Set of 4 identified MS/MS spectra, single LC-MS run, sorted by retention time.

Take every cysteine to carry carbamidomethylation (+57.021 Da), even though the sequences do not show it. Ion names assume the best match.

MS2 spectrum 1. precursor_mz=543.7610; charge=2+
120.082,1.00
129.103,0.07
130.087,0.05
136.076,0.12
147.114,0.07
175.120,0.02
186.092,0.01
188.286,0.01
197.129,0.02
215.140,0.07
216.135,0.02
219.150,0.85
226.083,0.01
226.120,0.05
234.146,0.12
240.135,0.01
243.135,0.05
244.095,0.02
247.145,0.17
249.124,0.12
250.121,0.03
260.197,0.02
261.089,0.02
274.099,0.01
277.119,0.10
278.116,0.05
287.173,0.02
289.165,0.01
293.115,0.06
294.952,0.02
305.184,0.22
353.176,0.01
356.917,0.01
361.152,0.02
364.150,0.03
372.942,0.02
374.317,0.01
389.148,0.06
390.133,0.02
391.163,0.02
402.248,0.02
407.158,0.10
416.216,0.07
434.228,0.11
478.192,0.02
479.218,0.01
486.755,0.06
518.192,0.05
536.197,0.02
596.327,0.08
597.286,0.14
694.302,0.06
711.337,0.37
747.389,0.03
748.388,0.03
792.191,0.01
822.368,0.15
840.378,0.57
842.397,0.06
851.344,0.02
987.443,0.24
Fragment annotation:
- Imm-F, 120.082
- y1-H2O, 129.103
- y1-NH3, 130.087
- Imm-Y, 136.076
- y1, 147.114
- y2-H2O, 216.135
- a2, 219.150
- EN-H2O internal, 226.083
- y2, 234.146
- EN internal, 244.095
- b2, 247.145
- FE-CO internal, 249.124
- NY-CO internal, 250.121
- FE internal, 277.119
- NY internal, 278.116
- y3-H2O, 287.173
- YE internal, 293.115
- y3, 305.184
- YEA internal, 364.150
- ENY-H2O internal, 389.148
- FEN internal, 391.163
- ENY internal, 407.158
- y4-H2O, 416.216
- y4, 434.228
- NYEA internal, 478.192
- ENYE internal, 536.197
- y5, 597.286
- y6-NH3, 694.302
- y6, 711.337
- y7-H2O, 822.368
- y7, 840.378
- y8, 987.443
Candidate: VFENYEASK (very high)

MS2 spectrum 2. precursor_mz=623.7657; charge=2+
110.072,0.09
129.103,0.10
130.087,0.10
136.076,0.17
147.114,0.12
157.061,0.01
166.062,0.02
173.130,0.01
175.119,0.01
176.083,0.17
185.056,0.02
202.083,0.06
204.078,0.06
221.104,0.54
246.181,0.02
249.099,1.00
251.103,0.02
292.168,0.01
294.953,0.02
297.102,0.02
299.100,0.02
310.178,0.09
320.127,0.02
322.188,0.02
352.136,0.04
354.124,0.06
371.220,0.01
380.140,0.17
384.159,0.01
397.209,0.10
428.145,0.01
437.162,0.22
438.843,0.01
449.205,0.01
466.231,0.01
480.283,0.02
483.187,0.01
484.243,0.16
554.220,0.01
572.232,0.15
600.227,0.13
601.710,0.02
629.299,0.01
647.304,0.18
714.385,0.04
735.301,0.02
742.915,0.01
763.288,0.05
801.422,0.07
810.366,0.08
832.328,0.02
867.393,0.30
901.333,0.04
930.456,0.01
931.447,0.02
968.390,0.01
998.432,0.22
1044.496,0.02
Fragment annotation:
- Imm-H, 110.072
- y1-H2O, 129.103
- y1-NH3, 130.087
- Imm-Y, 136.076
- y1, 147.114
- a2, 221.104
- b2, 249.099
- YS internal, 251.103
- y2-H2O, 292.168
- y2, 310.178
- MGY internal, 352.136
- b3, 380.140
- GYY internal, 384.159
- y3, 397.209
- b4, 437.162
- y4-H2O, 466.231
- y4, 484.243
- a5, 572.232
- b5, 600.227
- y5-H2O, 629.299
- y5, 647.304
- b6, 763.288
- y6, 810.366
- y7, 867.393
- y8, 998.432
Candidate: (pyro)-QHMGYYSSYK (very high)

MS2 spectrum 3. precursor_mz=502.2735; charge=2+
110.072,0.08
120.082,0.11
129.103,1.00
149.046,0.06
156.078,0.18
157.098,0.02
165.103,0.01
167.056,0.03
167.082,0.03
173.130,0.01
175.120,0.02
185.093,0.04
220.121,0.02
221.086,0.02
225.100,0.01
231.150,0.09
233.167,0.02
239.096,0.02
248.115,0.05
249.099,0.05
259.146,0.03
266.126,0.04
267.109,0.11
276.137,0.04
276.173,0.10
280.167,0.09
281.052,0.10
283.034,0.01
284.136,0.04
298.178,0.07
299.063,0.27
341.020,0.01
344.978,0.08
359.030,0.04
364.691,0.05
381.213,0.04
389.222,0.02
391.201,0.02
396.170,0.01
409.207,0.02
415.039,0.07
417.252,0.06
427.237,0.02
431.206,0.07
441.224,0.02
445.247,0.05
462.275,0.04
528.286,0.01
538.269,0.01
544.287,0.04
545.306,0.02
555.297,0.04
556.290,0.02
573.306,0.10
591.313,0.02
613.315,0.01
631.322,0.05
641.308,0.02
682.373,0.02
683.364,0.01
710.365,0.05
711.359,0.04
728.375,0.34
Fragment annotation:
- Imm-H, 110.072
- Imm-F, 120.082
- y1, 156.078
- b2-NH3, 259.146
- y2-H2O, 266.126
- y2-NH3, 267.109
- b2, 276.173
- PSL-H2O internal, 280.167
- y2, 284.136
- PSL internal, 298.178
- y6++, 364.691
- LFQ internal, 389.222
- y3, 431.206
- PSLF internal, 445.247
- y4, 544.287
- PSLFQ internal, 573.306
- y5-H2O, 613.315
- y5, 631.322
- y6-H2O, 710.365
- y6, 728.375
Candidate: FKPSLFQH (very high)

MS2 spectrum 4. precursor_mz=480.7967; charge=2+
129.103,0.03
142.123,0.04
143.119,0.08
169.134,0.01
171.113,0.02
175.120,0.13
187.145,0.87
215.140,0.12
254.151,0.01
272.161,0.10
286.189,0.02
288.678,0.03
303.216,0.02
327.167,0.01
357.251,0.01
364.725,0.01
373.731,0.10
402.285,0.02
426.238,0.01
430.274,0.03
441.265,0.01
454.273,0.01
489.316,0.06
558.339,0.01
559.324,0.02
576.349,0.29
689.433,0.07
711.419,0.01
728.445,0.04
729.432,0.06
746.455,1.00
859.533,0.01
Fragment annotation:
- IG-CO internal, 143.119
- IG internal, 171.113
- y1, 175.120
- a2, 187.145
- b2, 215.140
- b3-H2O, 254.151
- b3, 272.161
- y2-NH3, 286.189
- y5++, 288.678
- y2, 303.216
- y7-H2O++, 364.725
- y7++, 373.731
- y3, 402.285
- y8++, 430.274
- y4, 489.316
- y5-H2O, 558.339
- y5-NH3, 559.324
- y5, 576.349
- y6, 689.433
- y7-H2O, 728.445
- y7-NH3, 729.432
- y7, 746.455
- y8, 859.533
Candidate: TIGLSSVKR (very high)

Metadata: The sample was prepared from Homo sapiens. Fragmentation = HCD.